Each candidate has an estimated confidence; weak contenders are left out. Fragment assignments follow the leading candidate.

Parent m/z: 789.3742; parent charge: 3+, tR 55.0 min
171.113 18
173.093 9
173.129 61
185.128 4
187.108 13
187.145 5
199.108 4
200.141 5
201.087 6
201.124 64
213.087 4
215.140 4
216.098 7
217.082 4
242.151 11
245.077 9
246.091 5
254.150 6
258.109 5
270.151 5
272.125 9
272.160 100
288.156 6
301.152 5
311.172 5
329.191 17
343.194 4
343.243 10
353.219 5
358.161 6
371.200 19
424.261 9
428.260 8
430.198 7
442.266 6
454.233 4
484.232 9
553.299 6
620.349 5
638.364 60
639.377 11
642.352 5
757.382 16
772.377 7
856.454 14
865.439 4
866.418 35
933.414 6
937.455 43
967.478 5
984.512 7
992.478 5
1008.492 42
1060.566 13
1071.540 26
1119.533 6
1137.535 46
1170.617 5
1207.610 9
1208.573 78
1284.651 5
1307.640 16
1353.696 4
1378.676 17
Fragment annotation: 173.093: b2; 301.152: b3; 329.191: y3; 428.260: y4; 430.198: b4; 642.352: y6; 757.382: y7; 856.454: y8; 866.418: y16-NH3++; 933.414: b9-H2O; 967.478: y9-NH3; 984.512: y9; 1071.540: y10; 1170.617: y11; 1284.651: y12
First choice: TAQETSTMTMNVSQVDDVVSSK[+8.0142]
How sure: secure
Molecular formula: C88[13C]6H160N24[15N]2O40S2
Calculated monoisotopic mass: 2365.0869 Da
Mass error: +5.9 ppm
Explained intensity: 17%
Protein: Protein ELYS (AHCTF1, Q8WYP5)
Organism: Homo sapiens
Precursor neutral mass: 2365.101 Da
Residues whose order the peaks leave open: T1-A2, T5-M10, D17-V18, S20-K22

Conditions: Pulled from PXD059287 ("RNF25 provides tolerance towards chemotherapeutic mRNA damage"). The sample was sourced from Homo sapiens. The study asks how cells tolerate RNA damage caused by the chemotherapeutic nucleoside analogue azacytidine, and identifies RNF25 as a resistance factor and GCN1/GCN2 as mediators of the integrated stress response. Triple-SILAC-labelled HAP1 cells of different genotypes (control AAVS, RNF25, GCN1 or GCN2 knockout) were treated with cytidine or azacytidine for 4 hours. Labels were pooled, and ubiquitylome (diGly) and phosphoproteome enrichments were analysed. Conditions of this sample: strain: HAP1; material: cells; dose: 5 µM; time: 4 hours; extract: diGly (ubiquitin remnant) peptide enrichment. Enzyme used for proteolysis: trypsin. Measured on Q Exactive Plus (HCD).